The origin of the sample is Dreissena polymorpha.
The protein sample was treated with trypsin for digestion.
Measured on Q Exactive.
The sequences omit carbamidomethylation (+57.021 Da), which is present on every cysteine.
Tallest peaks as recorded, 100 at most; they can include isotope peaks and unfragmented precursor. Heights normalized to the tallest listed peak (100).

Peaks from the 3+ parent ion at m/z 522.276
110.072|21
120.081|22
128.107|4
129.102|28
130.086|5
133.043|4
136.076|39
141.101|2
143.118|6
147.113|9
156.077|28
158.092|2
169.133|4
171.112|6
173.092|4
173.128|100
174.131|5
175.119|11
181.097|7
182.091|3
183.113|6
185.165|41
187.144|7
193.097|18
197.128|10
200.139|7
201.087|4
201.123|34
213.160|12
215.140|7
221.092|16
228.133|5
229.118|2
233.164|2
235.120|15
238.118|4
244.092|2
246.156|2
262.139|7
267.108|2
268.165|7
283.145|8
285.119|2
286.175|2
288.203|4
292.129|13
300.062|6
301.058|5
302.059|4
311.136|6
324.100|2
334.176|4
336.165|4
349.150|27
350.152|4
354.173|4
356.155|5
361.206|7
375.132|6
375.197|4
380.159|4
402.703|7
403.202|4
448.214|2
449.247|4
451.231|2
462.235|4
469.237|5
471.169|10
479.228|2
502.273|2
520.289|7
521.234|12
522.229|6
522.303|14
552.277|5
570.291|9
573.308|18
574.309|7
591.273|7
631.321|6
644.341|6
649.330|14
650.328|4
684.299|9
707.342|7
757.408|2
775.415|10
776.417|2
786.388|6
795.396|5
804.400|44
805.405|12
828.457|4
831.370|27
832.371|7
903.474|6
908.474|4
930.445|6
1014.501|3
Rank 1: SLIGYQVPHTLAEH
Estimated confidence: 99%
Chemical formula: C71H109N19O21; Calculated monoisotopic mass: 1563.8045 Da; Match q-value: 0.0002; From protein: Uncharacterized protein (DPMN_176338, A0A9D4E9Q6); Measured neutral mass: 1563.806 Da; Order not shown by the fragments: S1-L2, I3-Q6
Labelled peaks: y1 (156.077), y2 (285.119), y3 (356.155), y4 (469.237), y4++ (235.120), y5 (570.291), y6 (707.342), y6++ (354.173), y7 (804.400), y7++ (402.703), y8 (903.474), b2 (201.123), y2-H2O (267.108), y4-H2O (451.231), y5-H2O (552.277), y7-H2O (786.388), y9-NH3 (1014.501), b2-H2O (183.113), b6-H2O (644.341), a2 (173.128), TLA-H2O internal (268.165), TLA internal (286.175), IGY internal (334.176), PHT internal (336.165), GYQ internal (349.150), PHTL internal (449.247), IGYQ internal (462.235), PHTLA internal (520.289), PHTLAE internal (649.330), imm H (110.072), imm Y (136.076), a2 13C (174.131), GYQ internal 13C (350.152), y7++ 13C (403.202), PHTLAE internal 13C (650.328), y7 13C (805.405)